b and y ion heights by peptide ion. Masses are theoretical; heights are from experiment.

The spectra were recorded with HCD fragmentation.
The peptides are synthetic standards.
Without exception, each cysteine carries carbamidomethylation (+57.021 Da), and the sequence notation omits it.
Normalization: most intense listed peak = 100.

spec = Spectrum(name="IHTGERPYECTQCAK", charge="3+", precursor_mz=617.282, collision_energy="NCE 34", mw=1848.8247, mz=[147.113,218.150,251.150,347.685,352.198,378.181,506.239,542.265,578.742,622.280,656.792,672.804,721.314,736.833,749.824,767.317,800.348,852.367,868.878,896.360,1059.423,1156.476], intensity=[24,15,70,1,5,18,2,1,1,1,4,3,2,1,31,6,100,1,7,3,2,7], ann=["y1","y2","b2","b6^2+","b3","y3","y4","b9^2+","y9^2+","b10^2+","y10^2+","b11^2+","y11^2+","b12^2+","y12^2+","y6","y13^2+","b14^2+","y14^2+","y7","y8","y9"])

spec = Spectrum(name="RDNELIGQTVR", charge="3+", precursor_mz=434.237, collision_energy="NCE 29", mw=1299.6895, mz=[175.119,258.114,272.135,274.187,314.656,337.203,375.235,386.178,503.294,515.221,560.315,628.305,673.399,741.389,786.483,798.410], intensity=[10,3,2,4,1,2,15,9,13,96,100,74,36,7,1,2], ann=["y1","b4^2+","b2","y2","b5^2+","y6^2+","y3","b3","y4","b4","y5","b5","y6","b6","y7","b7"])

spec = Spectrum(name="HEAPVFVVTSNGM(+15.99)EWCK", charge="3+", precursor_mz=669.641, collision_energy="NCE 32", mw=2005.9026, mz=[147.113,267.109,307.143,338.146,390.706,440.240,493.223,534.267,622.265,681.336,780.404,826.322,879.472,940.365,1027.397,1128.445,1227.513], intensity=[14,17,20,22,14,4,15,34,4,100,64,17,14,16,25,24,5], ann=["y1","b2","y2","b3","b7^2+","b8^2+","y3","b5","y4","b6","b7","y6","b8","y7","y8","y9","y10"])

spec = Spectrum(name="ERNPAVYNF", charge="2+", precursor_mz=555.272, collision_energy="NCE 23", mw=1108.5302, mz=[166.086,280.129,284.646,334.180,400.194,415.711,443.193,472.733,542.261,568.284,667.352,710.351,830.416,944.458], intensity=[38,33,2,6,6,10,26,10,3,23,100,4,69,26], ann=["y1","y2","b5^2+","b6^2+","b3","b7^2+","y3","b8^2+","y4","b5","b6","y6","b7","b8"])

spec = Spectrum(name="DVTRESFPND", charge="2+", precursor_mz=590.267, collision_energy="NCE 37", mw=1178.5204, mz=[134.045,215.103,248.088,316.150,344.667,345.140,472.251,492.209,601.294,688.326,835.394,864.385,965.432,1046.490], intensity=[5,9,29,2,2,71,9,2,8,49,100,2,13,2], ann=["y1","b2","y2","b3","b6^2+","y3","b4","y4","b5","b6","b7","y7","y8","b9"])

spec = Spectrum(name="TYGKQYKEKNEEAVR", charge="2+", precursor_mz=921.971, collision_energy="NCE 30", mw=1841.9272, mz=[175.119,265.118,274.187,322.140,345.224,450.235,474.267,578.293,603.310,633.328,697.357,717.353,741.357,749.862,761.405,785.381,789.915,834.915,845.448,869.452,871.447,974.490,998.494,1102.585,1126.589,1265.648,1369.675,1393.707,1498.717,1578.823,1668.823], intensity=[23,10,4,5,15,13,17,33,4,4,16,23,23,2,22,3,100,8,37,13,23,53,15,47,8,55,6,40,6,5,5], ann=["y1","b2","y2","b3","y3","b4","y4","b5","y5","y10^2+","y11^2+","y6","b6","b12^2+","y12^2+","b13^2+","y13^2+","b14^2+","y7","b7","y14^2+","y8","b8","y9","b9","y10","b11","y11","b12","y13","b14"])

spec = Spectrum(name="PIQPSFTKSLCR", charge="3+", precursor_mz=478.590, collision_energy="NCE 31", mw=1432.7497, mz=[175.119,211.144,332.184,335.150,339.203,382.708,448.234,456.242,499.758,523.287,535.266,548.284,612.314,663.361,668.856,670.356,764.408,911.477,998.509,1095.562], intensity=[10,32,4,7,26,6,12,10,16,4,57,100,9,20,9,3,16,6,9,17], ann=["y1","b2","y5^2+","y2","b3","y6^2+","y3","y7^2+","y8^2+","b5","y4","y9^2+","y10^2+","y5","y11^2+","b6","y6","y7","y8","y9"])

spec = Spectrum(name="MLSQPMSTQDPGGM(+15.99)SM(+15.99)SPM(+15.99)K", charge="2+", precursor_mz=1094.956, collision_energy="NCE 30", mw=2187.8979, mz=[245.132,332.164,391.201,460.222,478.233,535.719,557.275,625.268,688.316,712.300,865.349,916.357,973.379,1070.432,1119.481,1185.458,1313.517,1414.565,1501.597], intensity=[51,12,22,14,11,2,3,3,3,12,61,3,4,100,3,18,4,8,8], ann=["b2","b3","y3","b4","y4","y10^2+","b5","y5","b6","y6","y16^2+","y8","y9","y10","b10","y11","y12","y13","y14"])

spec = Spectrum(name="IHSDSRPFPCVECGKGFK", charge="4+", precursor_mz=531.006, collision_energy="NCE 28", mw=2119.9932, mz=[147.113,251.150,348.679,351.203,453.209,470.735,519.262,536.319,556.938,591.276,599.277,624.291,648.811,669.977,713.336,825.392,834.903,924.461], intensity=[35,53,18,6,18,12,24,18,71,24,29,100,12,35,12,18,6,6], ann=["y1","b2","y6^2+","y3","b4","b8^2+","b9^2+","y5","y14^3+","y10^2+","b10^2+","y16^3+","b11^2+","y17^3+","y12^2+","y7","y14^2+","y8"])

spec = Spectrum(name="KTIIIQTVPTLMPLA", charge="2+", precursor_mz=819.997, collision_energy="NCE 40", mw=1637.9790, mz=[203.139,230.150,300.192,343.234,399.758,431.232,456.318,569.402,697.461,742.417,798.508,897.577,1095.677,1208.761], intensity=[32,3,100,5,1,8,11,13,5,1,9,22,4,3], ann=["y2","b2","y3","b3","b7^2+","y4","b4","b5","b6","y7","b7","b8","b10","b11"])

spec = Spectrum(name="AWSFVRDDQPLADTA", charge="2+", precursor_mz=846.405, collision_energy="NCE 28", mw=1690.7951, mz=[191.103,258.124,306.130,345.156,553.257,587.304,591.293,601.783,658.325,693.844,747.394,751.357,801.881,977.448,1105.506,1200.585,1315.643,1347.654,1386.680,1434.686,1501.707], intensity=[22,19,6,7,13,41,4,26,10,12,5,5,11,22,100,6,30,4,21,5,10], ann=["y2","b2","y3","b3","b9^2+","y6","b5","b10^2+","b11^2+","b12^2+","b6","b13^2+","b14^2+","b8","b9","y11","b11","y12","b12","y13","b13"])

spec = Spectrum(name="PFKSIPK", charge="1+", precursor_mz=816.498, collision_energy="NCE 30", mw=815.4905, mz=[244.166,245.128,357.250,373.223,444.282,460.255,572.377,573.340,670.392], intensity=[7,7,3,31,10,18,6,100,4], ann=["y2","b2","y3","b3","y4","b4","y5","b5","b6"])